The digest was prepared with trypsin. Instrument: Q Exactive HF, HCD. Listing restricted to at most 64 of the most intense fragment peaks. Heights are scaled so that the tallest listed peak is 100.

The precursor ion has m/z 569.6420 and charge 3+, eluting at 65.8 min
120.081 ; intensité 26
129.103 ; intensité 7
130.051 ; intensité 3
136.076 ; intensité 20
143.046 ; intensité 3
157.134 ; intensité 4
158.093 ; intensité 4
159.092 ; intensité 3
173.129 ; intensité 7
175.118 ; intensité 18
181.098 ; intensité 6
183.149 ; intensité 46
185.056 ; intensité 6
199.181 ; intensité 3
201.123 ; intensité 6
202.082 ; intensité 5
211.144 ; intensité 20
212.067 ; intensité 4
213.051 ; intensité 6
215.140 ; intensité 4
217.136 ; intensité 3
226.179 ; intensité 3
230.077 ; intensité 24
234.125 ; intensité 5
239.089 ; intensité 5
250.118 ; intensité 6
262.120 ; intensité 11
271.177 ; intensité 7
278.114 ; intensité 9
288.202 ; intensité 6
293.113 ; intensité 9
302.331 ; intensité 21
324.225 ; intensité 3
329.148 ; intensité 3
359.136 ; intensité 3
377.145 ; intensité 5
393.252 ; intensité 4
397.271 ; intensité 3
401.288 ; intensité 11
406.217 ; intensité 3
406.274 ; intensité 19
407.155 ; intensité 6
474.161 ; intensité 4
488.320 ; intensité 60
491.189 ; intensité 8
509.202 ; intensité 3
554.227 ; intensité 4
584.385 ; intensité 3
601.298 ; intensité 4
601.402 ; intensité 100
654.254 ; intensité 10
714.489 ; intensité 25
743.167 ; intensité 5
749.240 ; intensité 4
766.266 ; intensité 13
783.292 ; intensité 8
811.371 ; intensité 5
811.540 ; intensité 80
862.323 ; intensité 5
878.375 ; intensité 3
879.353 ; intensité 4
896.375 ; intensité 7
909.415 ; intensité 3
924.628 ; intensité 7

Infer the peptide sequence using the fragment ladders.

The 3+ precursor ion, m/z 569.6420, has neutral mass 1705.904 Da.

Here is the y series, read from the C-terminus and starting from water plus a proton (19.018):
y1 175.118: +156.100 = R
y2 288.202: +113.084 = L/I
y3 401.288: +113.086 = L/I
y4 488.320: +87.032 = S
y5 601.402: +113.082 = L/I
y6 714.489: +113.087 = L/I
y7 811.540: +97.051 = P
y8 924.628: +113.088 = L/I
MH+ minus the last y ion: 782.28 = a gap, left open

b series from the N-terminal end, starting value H+ (1.007):
b2 230.077: +229.070 = a gap, perhaps D + N
b3 377.145: +147.068 = F
b4 491.189: +114.044 = N
b5 654.254: +163.065 = Y
b6 783.292: +129.038 = E
b7 896.375: +113.083 = L/I

These singly charged ions give only part of the sequence: [gap 229.070]FNYELPLLSLLR. Read L as L or I.

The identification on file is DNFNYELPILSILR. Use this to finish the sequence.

Gap 229.070 -> DN (229.070)
Its calculated mass is 1705.904 Da, and the precursor gives 1705.904.

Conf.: 0.99
What each peak is: y1 (175.12) | y2 (288.20) | y3 (401.29) | y4 (488.32) | y5 (601.40) | y6 (714.49) | y7 (811.54) | y7^2 (406.27) | y8 (924.63) | b2 (230.08) | b3 (377.15) | b4 (491.19) | b5 (654.25) | b6 (783.29) | b7 (896.38) | y1-NH3 (158.09) | y2-NH3 (271.18) | y5-NH3 (584.39) | y7-H2O^2 (397.27) | b2-H2O (212.07) | b2-NH3 (213.05) | b3-H2O (359.14) | b4-NH3 (474.16) | b6-NH3 (766.27) | b7-H2O (878.38) | b7-NH3 (879.35) | a2 (202.08) | internal-LS-CO (173.13) | internal-LP-CO (183.15) | internal-LS (201.12) | internal-LP (211.14) | internal-NF-CO (234.13) | internal-NY-CO (250.12) | internal-NF (262.12) | internal-NY (278.11) | internal-YE (293.11) | internal-NYE (407.16) | internal-FNYE (554.23) | Imm-F (120.08) | Imm-Y (136.08)